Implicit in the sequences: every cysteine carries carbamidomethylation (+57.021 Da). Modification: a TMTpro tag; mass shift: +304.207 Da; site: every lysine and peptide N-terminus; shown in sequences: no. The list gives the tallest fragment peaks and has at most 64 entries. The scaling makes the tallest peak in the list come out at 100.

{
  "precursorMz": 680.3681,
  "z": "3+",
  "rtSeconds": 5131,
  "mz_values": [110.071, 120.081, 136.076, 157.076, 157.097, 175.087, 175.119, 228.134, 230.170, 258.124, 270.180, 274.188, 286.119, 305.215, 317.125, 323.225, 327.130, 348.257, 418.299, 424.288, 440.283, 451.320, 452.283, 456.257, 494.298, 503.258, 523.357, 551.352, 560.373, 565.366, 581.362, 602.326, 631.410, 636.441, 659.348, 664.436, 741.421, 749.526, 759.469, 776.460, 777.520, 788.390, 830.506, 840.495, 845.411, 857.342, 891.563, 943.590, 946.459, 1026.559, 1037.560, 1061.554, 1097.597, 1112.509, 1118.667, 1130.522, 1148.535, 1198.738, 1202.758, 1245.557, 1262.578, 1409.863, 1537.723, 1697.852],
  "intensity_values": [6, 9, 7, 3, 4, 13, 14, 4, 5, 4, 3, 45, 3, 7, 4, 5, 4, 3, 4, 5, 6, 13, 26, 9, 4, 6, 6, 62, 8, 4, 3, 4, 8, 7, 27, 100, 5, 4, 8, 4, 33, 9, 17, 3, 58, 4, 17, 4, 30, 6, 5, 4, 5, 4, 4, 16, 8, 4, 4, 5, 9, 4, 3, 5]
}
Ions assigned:
ion	m/z
y1	175.119
y2	274.188
y4	503.258
y5	602.326
y6	659.348
y7	788.390
y8	845.411
y9	946.459
y10	1148.535
y11	1262.578
b1	452.283
b2	551.352
b3	664.436
b4	777.520
b5	891.563
y10-H2O	1130.522
y11-NH3	1245.557
a1	424.288
a2	523.357
a3	636.441
a4	749.526
internal-GV	157.097
internal-IN	228.134
internal-NW(ox)	317.125
immonium F	120.081
cleaved tag	305.215
Proposed peptide: FVLINW(ox)TGEGVNDVR
Reliability: fairly confident
Mods: oxidation on W6; Precursor mass error: +0.8 ppm; Explained intensity: 71%; Bonds covered: 13 of 14; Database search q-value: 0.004; Source protein: Drebrin-like protein (Dbnl, Q9JHL4)

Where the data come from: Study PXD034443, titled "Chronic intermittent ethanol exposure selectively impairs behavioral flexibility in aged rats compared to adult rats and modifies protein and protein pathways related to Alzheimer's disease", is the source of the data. The biological material was derived from Rattus norvegicus. Sample details: material: hippocampus; time: aged (70 weeks old at start); tmt mix: ethanol gavage and water gavage rats; fraction: 13. The protein sample was treated with trypsin for digestion. Instrument: Q Exactive HF.